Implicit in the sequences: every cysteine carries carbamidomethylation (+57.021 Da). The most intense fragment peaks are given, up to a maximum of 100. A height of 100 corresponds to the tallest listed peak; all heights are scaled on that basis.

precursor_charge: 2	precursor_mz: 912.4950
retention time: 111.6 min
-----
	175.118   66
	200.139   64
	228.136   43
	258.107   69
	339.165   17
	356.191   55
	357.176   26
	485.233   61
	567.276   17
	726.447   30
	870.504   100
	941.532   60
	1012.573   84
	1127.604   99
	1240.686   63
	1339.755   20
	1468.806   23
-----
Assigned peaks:
y1	175.118
a2	200.139
b2	228.136
internal-QE	258.107
b3-17	339.165
b3	356.191
internal-QEV	357.176
b4	485.233
b5-17	567.276
y6	726.447
y8	870.504
y9	941.532
y10	1012.573
y11	1127.604
y12	1240.686
y13	1339.755
y14	1468.806
What it could be:
1. NLQEVIDAAGSPVELLR	99%
Chemical formula: C79H134N22O27 | Intensity explained: 100% | Neutral mass: 1822.975 Da | Order taken from the database: N1-L2, G10-S11, P12-L16

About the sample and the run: Taxon: Microbacterium sp. LEw-1055. Conditions of this sample: strain: Viu22. Digestion enzyme: trypsin. MS instrument: Q Exactive HF.